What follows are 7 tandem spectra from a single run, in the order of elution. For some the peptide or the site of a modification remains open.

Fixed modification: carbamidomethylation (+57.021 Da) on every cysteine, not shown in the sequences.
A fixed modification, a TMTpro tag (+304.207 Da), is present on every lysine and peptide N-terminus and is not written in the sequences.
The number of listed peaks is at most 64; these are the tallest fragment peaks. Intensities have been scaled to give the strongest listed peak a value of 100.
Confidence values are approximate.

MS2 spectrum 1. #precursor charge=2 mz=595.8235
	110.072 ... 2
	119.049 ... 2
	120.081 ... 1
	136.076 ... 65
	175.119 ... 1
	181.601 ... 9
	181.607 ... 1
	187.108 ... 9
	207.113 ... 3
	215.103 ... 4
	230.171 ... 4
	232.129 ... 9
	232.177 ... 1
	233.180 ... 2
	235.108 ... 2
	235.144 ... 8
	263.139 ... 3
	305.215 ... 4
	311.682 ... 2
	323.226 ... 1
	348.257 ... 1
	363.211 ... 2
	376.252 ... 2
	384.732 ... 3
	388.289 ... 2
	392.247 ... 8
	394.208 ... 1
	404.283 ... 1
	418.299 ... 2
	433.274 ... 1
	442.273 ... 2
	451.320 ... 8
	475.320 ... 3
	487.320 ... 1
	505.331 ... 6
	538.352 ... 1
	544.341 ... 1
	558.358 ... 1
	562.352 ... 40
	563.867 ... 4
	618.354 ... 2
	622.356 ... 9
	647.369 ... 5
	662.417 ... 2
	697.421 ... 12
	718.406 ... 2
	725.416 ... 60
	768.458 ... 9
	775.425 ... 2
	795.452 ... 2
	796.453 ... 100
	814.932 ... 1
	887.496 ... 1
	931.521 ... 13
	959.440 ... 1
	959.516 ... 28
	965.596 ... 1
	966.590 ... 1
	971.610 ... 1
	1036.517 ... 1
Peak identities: 136.076 imm(Y), 207.113 internal YA-CO, 215.103 y2-NH3, 232.129 y2, 235.108 internal YA, 235.144 internal YV-CO, 263.139 internal YV, 305.215 intact tag, 392.247 b1, 487.320 b2-H2O, 505.331 b2, 544.341 b3-H2O, 562.352 b3, 697.421 a4, 725.416 b4, 768.458 a5, 796.453 b5, 931.521 a6, 959.516 b6
Proposed peptides:
* SLGYAYVN - 0.98
Bond coverage: 6 of 7
Neutral mass: 1189.632 Da
Residues the ladder does not order: V7-N8

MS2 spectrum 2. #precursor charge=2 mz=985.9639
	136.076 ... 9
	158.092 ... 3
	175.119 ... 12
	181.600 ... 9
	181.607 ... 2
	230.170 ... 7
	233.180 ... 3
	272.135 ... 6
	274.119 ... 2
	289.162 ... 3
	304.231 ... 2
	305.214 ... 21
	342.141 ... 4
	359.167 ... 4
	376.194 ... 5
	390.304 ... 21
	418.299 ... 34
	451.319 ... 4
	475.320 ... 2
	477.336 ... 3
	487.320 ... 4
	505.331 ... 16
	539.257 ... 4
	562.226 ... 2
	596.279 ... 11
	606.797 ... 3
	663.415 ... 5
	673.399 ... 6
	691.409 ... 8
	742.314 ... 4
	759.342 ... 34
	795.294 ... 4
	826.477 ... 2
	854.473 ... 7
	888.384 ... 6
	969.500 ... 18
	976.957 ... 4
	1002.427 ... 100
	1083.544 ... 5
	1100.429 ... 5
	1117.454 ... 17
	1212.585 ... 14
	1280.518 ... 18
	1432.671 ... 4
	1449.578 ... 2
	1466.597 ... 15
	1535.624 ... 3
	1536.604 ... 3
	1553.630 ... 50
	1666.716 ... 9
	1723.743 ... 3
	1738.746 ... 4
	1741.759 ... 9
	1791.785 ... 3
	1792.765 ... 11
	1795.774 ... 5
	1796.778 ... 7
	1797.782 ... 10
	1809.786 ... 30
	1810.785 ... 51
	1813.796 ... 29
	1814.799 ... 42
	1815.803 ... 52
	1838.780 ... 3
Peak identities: 136.076 imm(Y), 158.092 y1-NH3, 175.119 y1, 272.135 y2-NH3, 274.119 internal SW, 289.162 y2, 305.214 intact tag, 359.167 y3-NH3, 376.194 y3, 390.304 a1, 418.299 b1, 477.336 a2, 487.320 b2-H2O, 505.331 b2, 539.257 y4, 596.279 y5, 663.415 a3, 673.399 b3-H2O, 691.409 b3, 742.314 y6-NH3, 759.342 y6, 826.477 a4, 854.473 b4, 888.384 y7, 969.500 b5, 976.957 parent-H2O^2, 1002.427 y8, 1083.544 b6, 1100.429 y9-NH3, 1117.454 y9, 1212.585 b7, 1280.518 y10, 1432.671 b9, 1449.578 y11-NH3, 1466.597 y11, 1535.624 y12-H2O, 1536.604 y12-NH3, 1553.630 y12
Proposed peptides:
* ISWYDNEYGYSNR - 0.99
Bond coverage: 12 of 12
Neutral mass: 1969.913 Da
Residues the ladder does not order: none

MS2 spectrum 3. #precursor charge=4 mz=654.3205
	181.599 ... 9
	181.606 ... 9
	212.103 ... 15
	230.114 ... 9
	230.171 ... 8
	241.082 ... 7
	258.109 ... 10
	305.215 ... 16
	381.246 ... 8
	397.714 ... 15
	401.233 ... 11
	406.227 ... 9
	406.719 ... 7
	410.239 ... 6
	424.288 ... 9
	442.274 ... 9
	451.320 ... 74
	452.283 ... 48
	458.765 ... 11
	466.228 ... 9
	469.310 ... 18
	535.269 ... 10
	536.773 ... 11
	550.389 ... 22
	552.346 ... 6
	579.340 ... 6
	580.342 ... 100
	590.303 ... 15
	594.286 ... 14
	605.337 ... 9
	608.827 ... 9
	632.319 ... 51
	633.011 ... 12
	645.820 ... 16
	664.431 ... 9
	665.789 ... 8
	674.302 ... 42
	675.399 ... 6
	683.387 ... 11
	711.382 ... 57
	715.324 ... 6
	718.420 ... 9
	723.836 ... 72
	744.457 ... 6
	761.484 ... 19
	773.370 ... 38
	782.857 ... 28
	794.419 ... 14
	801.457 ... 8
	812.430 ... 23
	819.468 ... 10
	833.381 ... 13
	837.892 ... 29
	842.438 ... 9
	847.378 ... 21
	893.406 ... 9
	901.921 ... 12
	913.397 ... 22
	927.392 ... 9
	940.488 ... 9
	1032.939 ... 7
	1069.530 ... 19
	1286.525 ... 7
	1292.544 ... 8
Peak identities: 212.103 internal PN, 230.114 internal TQ, 258.109 internal QE, 305.215 intact tag, 381.246 y4^2, 424.288 a1, 451.320 y1, 452.283 b1, 550.389 y2, 552.346 a2, 580.342 b2, 594.286 y7^2, 664.431 y3, 665.789 y8-NH3^2, 674.302 y8^2, 683.387 a3, 711.382 b3, 715.324 y9-NH3^2, 723.836 y9^2, 744.457 y4-NH3, 761.484 y4, 773.370 y10^2, 794.419 b4-H2O, 812.430 b4, 837.892 y11^2, 893.406 y12-NH3^2, 901.921 y12^2, 940.488 b5, 1069.530 b6
Proposed peptides:
* FQMTQEVVCDECPNVK and a sodium ion in place of a proton (+21.982 Da), position not fixed by the fragments - 0.90
Taxon: Mus musculus
Neutral mass: 2613.253 Da

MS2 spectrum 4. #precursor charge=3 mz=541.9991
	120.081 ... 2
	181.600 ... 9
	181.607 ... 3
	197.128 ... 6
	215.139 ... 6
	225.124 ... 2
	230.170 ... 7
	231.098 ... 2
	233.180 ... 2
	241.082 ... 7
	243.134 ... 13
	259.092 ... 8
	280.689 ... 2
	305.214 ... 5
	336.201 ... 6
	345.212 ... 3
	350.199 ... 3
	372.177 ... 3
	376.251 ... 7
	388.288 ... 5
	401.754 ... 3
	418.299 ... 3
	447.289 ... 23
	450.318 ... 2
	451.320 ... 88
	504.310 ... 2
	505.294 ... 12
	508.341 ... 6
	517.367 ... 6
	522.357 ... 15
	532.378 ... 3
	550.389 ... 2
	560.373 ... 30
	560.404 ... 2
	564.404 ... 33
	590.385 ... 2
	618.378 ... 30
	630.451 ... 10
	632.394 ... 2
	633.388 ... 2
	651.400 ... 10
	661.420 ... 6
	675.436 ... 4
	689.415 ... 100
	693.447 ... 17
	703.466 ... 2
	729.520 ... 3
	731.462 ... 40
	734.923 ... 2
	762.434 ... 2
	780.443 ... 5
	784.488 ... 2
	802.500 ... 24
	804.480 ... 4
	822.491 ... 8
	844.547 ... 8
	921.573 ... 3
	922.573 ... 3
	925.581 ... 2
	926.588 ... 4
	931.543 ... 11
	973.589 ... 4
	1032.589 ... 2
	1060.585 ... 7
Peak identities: 215.139 internal LE-CO, 225.124 internal LE-H2O, 231.098 internal EE-CO, 241.082 internal EE-H2O, 243.134 internal LE, 259.092 internal EE, 305.214 intact tag, 372.177 internal ELE, 376.251 b1, 447.289 b2, 451.320 y1, 532.378 a3, 560.373 b3, 564.404 y2, 661.420 a4, 675.436 y3-H2O, 689.415 b4, 693.447 y3, 784.488 b5-H2O, 802.500 b5, 804.480 y4-H2O, 822.491 y4, 931.543 b6, 1032.589 a7, 1060.585 b7
Proposed peptides:
* AALELEELK - 0.99
Bond coverage: 8 of 8
Taxon: Mus musculus
Neutral mass: 1622.975 Da
Residues the ladder does not order: none

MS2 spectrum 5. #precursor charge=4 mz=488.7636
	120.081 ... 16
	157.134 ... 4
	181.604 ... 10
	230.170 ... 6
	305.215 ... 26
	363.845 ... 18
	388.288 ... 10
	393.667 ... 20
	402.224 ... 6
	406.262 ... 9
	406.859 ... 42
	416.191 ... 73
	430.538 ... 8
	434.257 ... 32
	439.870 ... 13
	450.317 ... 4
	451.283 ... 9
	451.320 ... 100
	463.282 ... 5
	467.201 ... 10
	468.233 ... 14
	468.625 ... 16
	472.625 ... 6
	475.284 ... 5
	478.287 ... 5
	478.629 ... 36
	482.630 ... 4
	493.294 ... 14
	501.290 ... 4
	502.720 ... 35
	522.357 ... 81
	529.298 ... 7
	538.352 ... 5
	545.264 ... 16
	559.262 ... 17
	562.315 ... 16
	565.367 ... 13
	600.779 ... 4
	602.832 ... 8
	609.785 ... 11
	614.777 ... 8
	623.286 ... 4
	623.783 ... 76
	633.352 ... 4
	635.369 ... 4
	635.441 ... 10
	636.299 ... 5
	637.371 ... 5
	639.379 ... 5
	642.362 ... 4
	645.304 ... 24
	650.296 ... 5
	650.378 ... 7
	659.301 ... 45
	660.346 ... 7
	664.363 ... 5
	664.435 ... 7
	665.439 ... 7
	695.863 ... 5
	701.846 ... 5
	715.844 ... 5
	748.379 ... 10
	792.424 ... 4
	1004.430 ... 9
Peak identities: none
Proposed peptides: unassigned
Neutral mass: 1951.025 Da

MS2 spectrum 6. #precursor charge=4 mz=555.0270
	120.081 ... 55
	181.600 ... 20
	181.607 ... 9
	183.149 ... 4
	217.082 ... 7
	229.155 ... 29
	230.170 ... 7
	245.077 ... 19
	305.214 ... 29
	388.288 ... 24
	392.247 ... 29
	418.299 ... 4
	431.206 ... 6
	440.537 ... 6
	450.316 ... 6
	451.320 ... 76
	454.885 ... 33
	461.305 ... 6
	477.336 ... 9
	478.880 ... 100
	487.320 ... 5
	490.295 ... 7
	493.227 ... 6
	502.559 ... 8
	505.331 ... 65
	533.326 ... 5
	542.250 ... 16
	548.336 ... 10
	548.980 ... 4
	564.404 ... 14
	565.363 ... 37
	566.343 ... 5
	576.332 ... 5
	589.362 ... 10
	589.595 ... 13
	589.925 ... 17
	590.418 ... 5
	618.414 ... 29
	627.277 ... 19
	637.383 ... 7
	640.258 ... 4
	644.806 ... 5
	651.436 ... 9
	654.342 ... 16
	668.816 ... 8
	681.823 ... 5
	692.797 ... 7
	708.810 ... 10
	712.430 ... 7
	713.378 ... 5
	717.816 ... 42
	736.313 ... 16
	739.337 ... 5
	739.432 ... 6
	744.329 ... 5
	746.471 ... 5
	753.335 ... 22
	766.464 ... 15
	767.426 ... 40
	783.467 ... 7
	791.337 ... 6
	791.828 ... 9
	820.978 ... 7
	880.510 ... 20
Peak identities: 120.081 imm(F), 305.214 intact tag, 392.247 b1, 451.320 y1, 477.336 a2, 487.320 b2-H2O, 505.331 b2, 548.336 y2-NH3, 565.363 y2, 590.418 a3, 618.414 b3, 627.277 y8^2, 692.797 y9^2, 712.430 y3, 736.313 y10^2, 746.471 b4, 783.467 y4, 791.337 y11-H2O^2, 791.828 y11-NH3^2
Proposed peptides:
* SILQSMGMEDAFNK + a calcium ion in place of two protons (+37.947 Da) (site open) - 0.90
Taxon: Mus musculus
Neutral mass: 2216.079 Da

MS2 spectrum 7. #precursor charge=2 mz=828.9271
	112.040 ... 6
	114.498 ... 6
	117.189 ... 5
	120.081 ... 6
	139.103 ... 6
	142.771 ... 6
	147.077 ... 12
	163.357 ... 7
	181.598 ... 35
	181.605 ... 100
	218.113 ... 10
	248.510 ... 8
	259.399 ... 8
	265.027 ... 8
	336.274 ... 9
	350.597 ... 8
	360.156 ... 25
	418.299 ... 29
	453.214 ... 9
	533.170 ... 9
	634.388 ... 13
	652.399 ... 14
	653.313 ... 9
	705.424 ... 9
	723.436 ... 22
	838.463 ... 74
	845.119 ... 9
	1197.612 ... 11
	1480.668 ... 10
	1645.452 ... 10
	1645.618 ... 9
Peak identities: 120.081 imm(F), 147.077 y1, 218.113 y2, 360.156 internal DPF, 418.299 b1, 634.388 b3-H2O, 652.399 b3, 705.424 b4-H2O, 723.436 b4, 838.463 b5, 1197.612 b8
Proposed peptides:
* LFSADPFDLEAQ - 0.99
Bond coverage: 7 of 11
Taxon: Mus musculus
Neutral mass: 1655.840 Da
Residues the ladder does not order: F2-S3, P6-D8, L9-E10

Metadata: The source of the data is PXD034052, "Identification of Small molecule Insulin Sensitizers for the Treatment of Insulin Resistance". organism=Mus musculus. Recorded for this sample: multiplex: pooled TMTpro-16plex channels of mixed experimental conditions. Protein digestion was performed with trypsin. Which instrument and fragmentation? Orbitrap Eclipse and HCD.